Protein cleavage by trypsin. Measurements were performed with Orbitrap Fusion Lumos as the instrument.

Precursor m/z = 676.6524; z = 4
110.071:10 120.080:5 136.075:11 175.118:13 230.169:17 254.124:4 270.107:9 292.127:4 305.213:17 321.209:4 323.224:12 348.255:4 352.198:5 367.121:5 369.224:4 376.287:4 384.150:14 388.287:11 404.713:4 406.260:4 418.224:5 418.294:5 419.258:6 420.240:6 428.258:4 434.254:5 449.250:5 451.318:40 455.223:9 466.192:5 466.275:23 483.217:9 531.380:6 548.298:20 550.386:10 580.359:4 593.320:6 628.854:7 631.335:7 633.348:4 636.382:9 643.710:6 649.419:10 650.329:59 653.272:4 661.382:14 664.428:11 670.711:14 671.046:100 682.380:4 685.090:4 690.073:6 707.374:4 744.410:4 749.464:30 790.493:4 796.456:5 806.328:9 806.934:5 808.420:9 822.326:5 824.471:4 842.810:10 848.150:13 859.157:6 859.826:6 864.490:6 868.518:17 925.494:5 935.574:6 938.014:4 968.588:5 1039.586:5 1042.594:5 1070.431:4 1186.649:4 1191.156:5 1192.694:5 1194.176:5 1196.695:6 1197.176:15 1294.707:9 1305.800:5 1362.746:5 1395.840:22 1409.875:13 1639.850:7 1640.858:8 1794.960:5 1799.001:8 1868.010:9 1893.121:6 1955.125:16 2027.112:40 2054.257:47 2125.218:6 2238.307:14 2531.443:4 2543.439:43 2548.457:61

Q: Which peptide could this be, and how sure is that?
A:
1. (tmtpro)-ETDPK(tmtpro)DK(tmtpro)IDIGLPPPR | 0.99

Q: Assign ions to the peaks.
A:
175.118	y1 +R
369.224	y3 +PP
466.275	y4 +P
636.382	y6 +GL
749.464	y7 +I
864.490	y8 +D
1409.875	y10 +K(tmtpro)I
2054.257	y13 +PK(tmtpro)D
434.254	b1 +(tmtpro)-E
650.329	b3 +TD
1294.707	b6 +PK(tmtpro)D
1955.125	b9 +K(tmtpro)ID
690.073	b10+++ +I
2125.218	b11 +G
2238.307	b12 +L
352.198	y3-NH3
449.250	y4-NH3
406.260	a1
1305.800	PK(tmtpro)DK(tmtpro)ID internal
305.213	whole tag

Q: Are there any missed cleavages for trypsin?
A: Missed cleavage count: 2; located after K5 and K7.

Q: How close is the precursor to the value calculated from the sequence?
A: A theoretical m/z of 676.6520 puts the error at +0.6 ppm.

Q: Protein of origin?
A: Large ribosomal subunit protein mL38 (Mrpl38, Q8K2M0), residues 81 to 96.

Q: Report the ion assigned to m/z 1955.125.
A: The ion b9 accounts for m/z 1955.125: the first 9 residues (ETDPKDKID), charge 1+.